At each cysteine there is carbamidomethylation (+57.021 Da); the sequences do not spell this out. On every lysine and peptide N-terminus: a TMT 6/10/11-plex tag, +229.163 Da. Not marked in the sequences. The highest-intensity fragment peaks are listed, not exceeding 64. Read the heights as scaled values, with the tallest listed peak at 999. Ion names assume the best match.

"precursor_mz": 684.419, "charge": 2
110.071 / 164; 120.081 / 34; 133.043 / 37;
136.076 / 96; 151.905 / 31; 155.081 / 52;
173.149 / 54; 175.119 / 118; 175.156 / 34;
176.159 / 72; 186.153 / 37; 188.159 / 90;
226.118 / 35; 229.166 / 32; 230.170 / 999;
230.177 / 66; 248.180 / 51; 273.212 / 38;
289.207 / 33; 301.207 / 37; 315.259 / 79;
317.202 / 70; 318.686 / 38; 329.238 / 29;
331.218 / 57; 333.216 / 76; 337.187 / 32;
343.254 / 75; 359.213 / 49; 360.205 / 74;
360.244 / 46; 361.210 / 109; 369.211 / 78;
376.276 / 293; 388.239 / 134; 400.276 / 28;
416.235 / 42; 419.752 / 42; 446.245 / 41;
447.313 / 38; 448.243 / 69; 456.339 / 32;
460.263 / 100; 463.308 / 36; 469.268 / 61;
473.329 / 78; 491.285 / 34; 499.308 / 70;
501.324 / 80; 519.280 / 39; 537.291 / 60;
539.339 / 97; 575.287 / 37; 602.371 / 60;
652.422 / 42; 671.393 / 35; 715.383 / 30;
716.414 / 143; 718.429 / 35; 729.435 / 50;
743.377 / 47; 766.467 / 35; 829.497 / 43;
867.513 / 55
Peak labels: 376.276 is y1, 539.339 is y2, 652.422 is y3, 766.467 is y4, 867.513 is y5, 317.202 is b1, 388.239 is b2, 501.324 is b3, 602.371 is b4, 716.414 is b5, 829.497 is b6, 289.207 is a1, 360.244 is a2, 473.329 is a3, 136.076 is immonium Y, 230.170 is tag ion
Sequence: SALTNIYK
Reliability: 99%
Modifications: only the fixed ones
Formula: C57[13C]8H108N12[15N]2O17
Theoretical neutral mass: 1366.8226 Da
Matched intensity: 47%
Bond coverage: 7 of 7
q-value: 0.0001

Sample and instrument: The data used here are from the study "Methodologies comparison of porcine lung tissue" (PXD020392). Sample organism: Sus scrofa domesticus. Sample conditions: material: lung tissue; tmt mix: control and hydrogen sulfide inhalation lung samples; fraction: fraction 4. Digest: trypsin. Instrument used: Orbitrap Fusion Lumos. Fragmentation used: HCD.